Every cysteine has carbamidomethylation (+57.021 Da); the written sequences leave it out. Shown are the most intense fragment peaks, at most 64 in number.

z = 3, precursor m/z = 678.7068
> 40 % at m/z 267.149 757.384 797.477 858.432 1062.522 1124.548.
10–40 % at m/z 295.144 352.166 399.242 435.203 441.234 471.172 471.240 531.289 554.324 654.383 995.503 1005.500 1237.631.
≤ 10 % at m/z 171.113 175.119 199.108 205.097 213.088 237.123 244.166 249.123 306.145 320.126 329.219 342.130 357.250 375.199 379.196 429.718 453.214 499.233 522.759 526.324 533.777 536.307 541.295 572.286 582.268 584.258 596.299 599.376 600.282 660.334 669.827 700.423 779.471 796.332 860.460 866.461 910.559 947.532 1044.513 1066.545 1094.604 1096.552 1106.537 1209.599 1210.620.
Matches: {"KLSPDLPDEEIPTLELPK": "99%"}
Chemical formula: C92H152N20O31
Backbone bonds with an ion: 11 of 17
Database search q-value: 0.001
Protein: 5'-3' exoribonuclease 1 (XRN1, P22147)
Position in protein: 405-422
Species: Saccharomyces cerevisiae
Neutral mass: 2033.099 Da
Order not fixed by the main ion series: K1-S3, P4-D5, P7-D8, L14-E15, P17-K18
What each peak is: 244.166 [y2] | 329.219 [b3] | 342.130 [int. PDE] | 357.250 [y3] | 399.242 [y7 2+] | 441.234 [int. EIPT] | 471.172 [int. PDEE] | 541.295 [b5] | 584.258 [int. PDEEI] | 599.376 [y5] | 654.383 [b6] | 700.423 [y6] | 779.471 [y7-H2O] | 797.477 [y7] | 866.461 [b8] | 910.559 [y8] | 995.503 [b9] | 1096.552 [a10] | 1106.537 [b10-H2O] | 1124.548 [b10] | 1237.631 [b11]

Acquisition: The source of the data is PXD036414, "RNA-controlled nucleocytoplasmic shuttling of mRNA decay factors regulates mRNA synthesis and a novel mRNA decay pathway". Biological source: Saccharomyces cerevisiae. Conditions of this sample: treatment: anti-FLAG pull-down (bait Xrn1-FLAG); extract: SDS-PAGE in-gel tryptic digest. Proteins were cut into peptides with trypsin. Instrument: Q Exactive, HCD.